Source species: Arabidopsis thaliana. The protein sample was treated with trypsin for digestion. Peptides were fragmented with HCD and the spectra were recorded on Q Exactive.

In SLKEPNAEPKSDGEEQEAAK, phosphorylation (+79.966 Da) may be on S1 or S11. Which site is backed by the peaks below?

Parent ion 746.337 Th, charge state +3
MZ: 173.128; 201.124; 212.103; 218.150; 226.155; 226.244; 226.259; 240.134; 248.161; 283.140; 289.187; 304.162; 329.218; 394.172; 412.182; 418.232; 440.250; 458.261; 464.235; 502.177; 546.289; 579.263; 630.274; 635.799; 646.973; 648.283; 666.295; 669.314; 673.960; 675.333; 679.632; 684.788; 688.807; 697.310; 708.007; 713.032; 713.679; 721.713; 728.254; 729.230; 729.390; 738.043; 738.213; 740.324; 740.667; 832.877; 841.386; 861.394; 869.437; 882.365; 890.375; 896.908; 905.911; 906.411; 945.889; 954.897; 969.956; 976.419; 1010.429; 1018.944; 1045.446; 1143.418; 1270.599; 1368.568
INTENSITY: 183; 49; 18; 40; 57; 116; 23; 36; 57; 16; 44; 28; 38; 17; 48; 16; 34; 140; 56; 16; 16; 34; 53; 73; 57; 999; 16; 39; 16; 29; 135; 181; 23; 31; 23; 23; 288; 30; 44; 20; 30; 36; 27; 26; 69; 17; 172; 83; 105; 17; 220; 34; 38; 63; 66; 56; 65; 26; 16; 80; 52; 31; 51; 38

The modification is assigned to S11: SLKEPNAEPKS(ph)DGEEQEAAK. When tested against b_4 at 458.261, y_12^2+ at 684.788 and y_16^2+ at 890.375, the placement at S11 holds and the placement at S1 does not.

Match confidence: near certain
Explained peaks: 173.128 a_2, 201.124 b_2, 212.103 internal-PN, 218.150 y_2, 226.155 internal-PK, 283.140 internal-PNA, 289.187 y_3, 329.218 b_3, 412.182 internal-EPNA, 418.232 y_4, 440.250 b_4-H2O, 458.261 b_4, 546.289 y_5, 635.799 y_12-H3PO4^2+, 675.333 y_6, 679.632 y_18^3+, 684.788 y_12^2+, 688.807 b_12^2+, 713.679 parent-H3PO4^3+, 740.667 parent-NH3^3+, 841.386 y_16-H3PO4^2+, 861.394 y_8, 869.437 b_8, 890.375 y_16^2+, 905.911 y_17-H3PO4^2+, 906.411 y_17-H3PO4^2+ isotope, 945.889 y_17-H2O^2+, 954.897 y_17^2+, 969.956 y_18-H3PO4^2+, 976.419 y_9, 1010.429 b_18^2+, 1018.944 y_18^2+, 1045.446 y_10-H3PO4, 1143.418 y_10, 1270.599 y_12-H3PO4, 1368.568 y_12